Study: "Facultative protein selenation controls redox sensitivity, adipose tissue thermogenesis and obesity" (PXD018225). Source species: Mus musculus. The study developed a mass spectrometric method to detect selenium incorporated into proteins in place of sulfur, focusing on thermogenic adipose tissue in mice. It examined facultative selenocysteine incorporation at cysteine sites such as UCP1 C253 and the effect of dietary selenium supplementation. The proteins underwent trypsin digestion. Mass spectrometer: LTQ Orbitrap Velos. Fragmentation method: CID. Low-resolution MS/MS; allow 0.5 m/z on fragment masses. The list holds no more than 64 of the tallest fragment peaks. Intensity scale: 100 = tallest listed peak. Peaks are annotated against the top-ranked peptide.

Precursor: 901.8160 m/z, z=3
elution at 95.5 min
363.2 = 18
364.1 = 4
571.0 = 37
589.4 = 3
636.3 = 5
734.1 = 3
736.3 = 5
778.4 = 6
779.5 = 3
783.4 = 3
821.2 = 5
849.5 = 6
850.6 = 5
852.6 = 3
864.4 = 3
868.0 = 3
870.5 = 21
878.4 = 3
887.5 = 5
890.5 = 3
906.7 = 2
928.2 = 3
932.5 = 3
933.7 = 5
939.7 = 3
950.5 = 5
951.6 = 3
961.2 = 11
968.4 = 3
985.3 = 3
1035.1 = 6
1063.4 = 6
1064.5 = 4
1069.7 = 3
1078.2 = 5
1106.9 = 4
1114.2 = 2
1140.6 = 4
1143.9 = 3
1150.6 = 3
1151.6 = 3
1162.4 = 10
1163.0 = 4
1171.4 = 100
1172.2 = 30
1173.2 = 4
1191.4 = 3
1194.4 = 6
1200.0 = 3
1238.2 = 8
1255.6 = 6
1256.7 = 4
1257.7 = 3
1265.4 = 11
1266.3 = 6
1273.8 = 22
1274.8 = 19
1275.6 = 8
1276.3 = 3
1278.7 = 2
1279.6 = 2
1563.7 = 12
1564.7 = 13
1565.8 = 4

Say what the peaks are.
363.2 (y3); 364.1 (y3 M+1); 571.0 (y8++); 589.4 (b4); 636.3 (y6); 736.3 (b5); 783.4 (y7); 849.5 (b6); 928.2 (y15++); 932.5 (b7-H2O); 950.5 (b7); 951.6 (b7 M+1); 961.2 (b14++); 1078.2 (b16++); 1140.6 (y8); 1150.6 (b9); 1151.6 (b9 M+1); 1162.4 (b18-H2O++ or b18-NH3++); 1171.4 (b18++); 1255.6 (y9); 1256.7 (y9 M+1); 1265.4 (b20++); 1278.7 (b10); 1279.6 (b10 M+1); 1563.7 (b13); 1564.7 (b13 M+1)

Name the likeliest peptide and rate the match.
- [TMT6plex]-STGNFLTLSQAVDK[TMT6plex]FSADGMR (confidence 0.99)

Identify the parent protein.
Leucine--tRNA ligase, cytoplasmic (Lars1, Q8BMJ2), residues 722 to 742.

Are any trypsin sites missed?
Cleavage did not occur after K14; the total is 1.

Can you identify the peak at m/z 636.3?
Peak m/z 636.3 -> y6: the last 6 residues (SADGMR), charge 1+.

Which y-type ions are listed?
y3, y6, y7, y8, y9 and y15.